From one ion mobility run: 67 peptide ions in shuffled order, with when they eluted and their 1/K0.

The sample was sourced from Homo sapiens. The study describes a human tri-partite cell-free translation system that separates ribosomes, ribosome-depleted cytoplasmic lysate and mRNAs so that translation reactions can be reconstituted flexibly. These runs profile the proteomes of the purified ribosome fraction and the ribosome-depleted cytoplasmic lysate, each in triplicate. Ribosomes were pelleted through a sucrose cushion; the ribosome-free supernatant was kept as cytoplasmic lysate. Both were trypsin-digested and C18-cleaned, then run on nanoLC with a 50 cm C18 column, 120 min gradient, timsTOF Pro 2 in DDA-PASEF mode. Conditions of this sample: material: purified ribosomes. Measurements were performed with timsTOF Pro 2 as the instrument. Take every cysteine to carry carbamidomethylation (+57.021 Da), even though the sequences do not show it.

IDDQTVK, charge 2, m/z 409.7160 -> 1/K0 0.739, RT 11.8 min
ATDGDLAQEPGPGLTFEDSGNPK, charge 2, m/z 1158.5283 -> 1/K0 1.227, RT 66.3 min
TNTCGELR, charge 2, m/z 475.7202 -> 1/K0 0.801, RT 12.2 min
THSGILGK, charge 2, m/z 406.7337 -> 1/K0 0.764, RT 12.9 min
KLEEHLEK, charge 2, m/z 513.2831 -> 1/K0 0.831, RT 10.3 min
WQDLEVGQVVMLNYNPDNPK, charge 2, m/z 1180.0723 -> 1/K0 1.235, RT 94.3 min
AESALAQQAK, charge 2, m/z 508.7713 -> 1/K0 0.835, RT 14.4 min
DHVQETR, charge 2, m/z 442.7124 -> 1/K0 0.770, RT 6.0 min
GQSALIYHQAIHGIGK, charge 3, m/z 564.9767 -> 1/K0 0.851, RT 43.3 min
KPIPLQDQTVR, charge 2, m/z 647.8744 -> 1/K0 0.932, RT 29.3 min
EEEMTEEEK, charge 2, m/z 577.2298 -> 1/K0 0.866, RT 12.1 min
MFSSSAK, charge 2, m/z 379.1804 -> 1/K0 0.726, RT 13.7 min
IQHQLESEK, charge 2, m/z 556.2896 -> 1/K0 0.866, RT 10.0 min
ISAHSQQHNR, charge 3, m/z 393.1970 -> 1/K0 0.704, RT 2.7 min
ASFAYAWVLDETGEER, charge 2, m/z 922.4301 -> 1/K0 1.102, RT 91.9 min
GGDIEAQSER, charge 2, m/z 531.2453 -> 1/K0 0.823, RT 12.0 min
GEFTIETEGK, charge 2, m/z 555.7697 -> 1/K0 0.847, RT 39.8 min
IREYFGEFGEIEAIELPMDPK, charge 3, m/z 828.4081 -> 1/K0 0.971, RT 103.1 min
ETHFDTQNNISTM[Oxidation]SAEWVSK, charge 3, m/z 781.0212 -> 1/K0 0.901, RT 55.3 min
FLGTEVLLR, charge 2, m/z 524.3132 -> 1/K0 0.857, RT 78.5 min
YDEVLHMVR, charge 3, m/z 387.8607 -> 1/K0 0.742, RT 46.9 min
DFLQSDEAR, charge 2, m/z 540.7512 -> 1/K0 0.883, RT 38.3 min
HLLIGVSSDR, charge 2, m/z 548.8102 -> 1/K0 0.891, RT 39.6 min
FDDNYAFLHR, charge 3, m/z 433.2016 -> 1/K0 0.740, RT 54.9 min
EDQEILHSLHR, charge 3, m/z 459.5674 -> 1/K0 0.764, RT 34.1 min
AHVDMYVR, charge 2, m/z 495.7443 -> 1/K0 0.844, RT 24.7 min
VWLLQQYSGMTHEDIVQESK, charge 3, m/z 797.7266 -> 1/K0 0.958, RT 82.0 min
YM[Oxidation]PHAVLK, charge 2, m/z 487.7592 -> 1/K0 0.829, RT 19.8 min
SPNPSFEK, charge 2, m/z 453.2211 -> 1/K0 0.773, RT 19.3 min
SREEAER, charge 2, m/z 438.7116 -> 1/K0 0.765, RT 0.7 min
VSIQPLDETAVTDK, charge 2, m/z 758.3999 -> 1/K0 1.015, RT 60.8 min
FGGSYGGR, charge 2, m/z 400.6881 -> 1/K0 0.721, RT 16.4 min
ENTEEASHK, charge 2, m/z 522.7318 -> 1/K0 0.797, RT 1.2 min
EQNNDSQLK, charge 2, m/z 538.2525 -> 1/K0 0.860, RT 9.1 min
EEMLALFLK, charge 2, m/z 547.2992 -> 1/K0 0.869, RT 96.5 min
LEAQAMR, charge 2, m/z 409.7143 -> 1/K0 0.748, RT 17.6 min
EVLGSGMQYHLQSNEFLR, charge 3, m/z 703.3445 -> 1/K0 0.909, RT 72.6 min
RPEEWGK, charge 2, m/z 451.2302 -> 1/K0 0.780, RT 10.8 min
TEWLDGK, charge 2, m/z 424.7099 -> 1/K0 0.741, RT 35.0 min
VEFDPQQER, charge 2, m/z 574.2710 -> 1/K0 0.894, RT 33.2 min
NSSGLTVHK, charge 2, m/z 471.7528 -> 1/K0 0.807, RT 10.3 min
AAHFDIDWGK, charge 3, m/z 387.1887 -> 1/K0 0.727, RT 55.3 min
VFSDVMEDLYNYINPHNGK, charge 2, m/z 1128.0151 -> 1/K0 1.300, RT 104.0 min
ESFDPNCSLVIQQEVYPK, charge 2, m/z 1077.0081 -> 1/K0 1.199, RT 78.5 min
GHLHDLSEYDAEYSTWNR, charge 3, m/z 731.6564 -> 1/K0 0.969, RT 53.7 min
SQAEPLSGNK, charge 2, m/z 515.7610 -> 1/K0 0.813, RT 14.0 min
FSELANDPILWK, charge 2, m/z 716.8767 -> 1/K0 0.989, RT 83.0 min
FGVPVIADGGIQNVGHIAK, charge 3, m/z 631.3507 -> 1/K0 0.956, RT 79.7 min
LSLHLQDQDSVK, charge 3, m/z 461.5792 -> 1/K0 0.748, RT 44.0 min
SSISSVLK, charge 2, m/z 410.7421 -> 1/K0 0.764, RT 38.2 min
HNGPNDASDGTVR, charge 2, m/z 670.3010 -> 1/K0 0.912, RT 9.2 min
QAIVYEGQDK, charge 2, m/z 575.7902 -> 1/K0 0.874, RT 25.5 min
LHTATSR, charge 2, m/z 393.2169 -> 1/K0 0.736, RT 7.3 min
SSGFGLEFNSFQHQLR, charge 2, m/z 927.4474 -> 1/K0 1.152, RT 75.0 min
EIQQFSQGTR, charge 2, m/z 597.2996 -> 1/K0 0.880, RT 25.6 min
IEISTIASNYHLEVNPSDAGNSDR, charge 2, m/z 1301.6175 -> 1/K0 1.315, RT 76.6 min
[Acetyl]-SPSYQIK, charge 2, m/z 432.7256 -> 1/K0 0.762, RT 42.5 min
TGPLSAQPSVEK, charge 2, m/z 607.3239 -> 1/K0 0.893, RT 33.7 min
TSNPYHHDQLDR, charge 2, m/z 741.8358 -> 1/K0 0.988, RT 11.7 min
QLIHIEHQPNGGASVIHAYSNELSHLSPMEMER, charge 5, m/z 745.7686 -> 1/K0 1.030, RT 77.4 min
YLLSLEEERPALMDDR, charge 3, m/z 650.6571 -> 1/K0 0.879, RT 76.1 min
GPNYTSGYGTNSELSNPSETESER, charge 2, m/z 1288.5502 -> 1/K0 1.227, RT 45.7 min
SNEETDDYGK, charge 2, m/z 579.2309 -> 1/K0 0.854, RT 10.1 min
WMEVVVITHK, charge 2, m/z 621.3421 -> 1/K0 0.954, RT 63.6 min
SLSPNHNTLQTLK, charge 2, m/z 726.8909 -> 1/K0 1.008, RT 33.3 min
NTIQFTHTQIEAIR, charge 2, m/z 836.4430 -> 1/K0 1.094, RT 56.7 min
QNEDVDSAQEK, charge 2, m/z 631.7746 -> 1/K0 0.896, RT 9.7 min